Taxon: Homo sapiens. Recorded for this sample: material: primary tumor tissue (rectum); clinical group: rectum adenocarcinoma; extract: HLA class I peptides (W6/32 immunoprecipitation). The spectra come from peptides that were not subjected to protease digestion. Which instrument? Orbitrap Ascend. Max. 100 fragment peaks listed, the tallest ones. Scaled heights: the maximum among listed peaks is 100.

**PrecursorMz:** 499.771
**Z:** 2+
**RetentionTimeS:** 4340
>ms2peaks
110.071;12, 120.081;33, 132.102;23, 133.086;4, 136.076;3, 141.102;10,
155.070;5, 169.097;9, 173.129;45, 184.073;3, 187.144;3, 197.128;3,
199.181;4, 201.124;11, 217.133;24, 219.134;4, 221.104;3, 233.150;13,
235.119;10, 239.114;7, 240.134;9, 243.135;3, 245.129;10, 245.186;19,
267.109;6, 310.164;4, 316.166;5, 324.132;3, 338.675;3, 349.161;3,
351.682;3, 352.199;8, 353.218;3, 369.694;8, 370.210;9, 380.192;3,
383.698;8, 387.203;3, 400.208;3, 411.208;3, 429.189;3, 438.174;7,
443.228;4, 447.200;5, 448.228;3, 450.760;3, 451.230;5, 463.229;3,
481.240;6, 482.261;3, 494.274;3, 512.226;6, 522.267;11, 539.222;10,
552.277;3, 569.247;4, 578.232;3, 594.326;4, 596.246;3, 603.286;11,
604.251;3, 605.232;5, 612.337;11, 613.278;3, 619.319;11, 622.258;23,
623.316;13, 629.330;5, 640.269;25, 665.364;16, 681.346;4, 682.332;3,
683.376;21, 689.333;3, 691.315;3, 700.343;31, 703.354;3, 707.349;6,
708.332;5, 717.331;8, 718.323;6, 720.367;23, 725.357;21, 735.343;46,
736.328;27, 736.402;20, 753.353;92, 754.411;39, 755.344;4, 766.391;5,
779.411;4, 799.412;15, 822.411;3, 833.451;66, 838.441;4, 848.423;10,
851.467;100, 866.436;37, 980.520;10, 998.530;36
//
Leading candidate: FPAAIEHTI
ID confidence: confident
Modified residues: none | Monoisotopic mass: 997.5233 Da | Backbone bonds with an ion: 7 of 8 | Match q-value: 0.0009 | Taxon: Homo sapiens | Precursor neutral mass: 997.527 Da
Fragment matches: 110.071 [imm H] | 120.081 [imm F] | 132.102 [y(1)] | 217.133 [a(2)] | 233.150 [y(2)] | 240.134 [int(PAA)] | 245.129 [b(2)] | 316.166 [b(3)] | 352.199 [y(3)-H2O] | 353.218 [int(PAAI)] | 370.210 [y(3)] | 380.192 [int(IEH)] | 383.698 [b(7)(2+)] | 387.203 [b(4)] | 451.230 [int(AIEH)] | 481.240 [y(4)-H2O] | 482.261 [int(PAAIE)] | 594.326 [y(5)-H2O] | 612.337 [y(5)] | 619.319 [int(PAAIEH)] | 629.330 [b(6)] | 665.364 [y(6)-H2O] | 683.376 [y(6)] | 736.402 [y(7)-H2O] | 754.411 [y(7)] | 766.391 [b(7)] | 833.451 [y(8)-H2O] | 851.467 [y(8)] | 998.530 [precursor]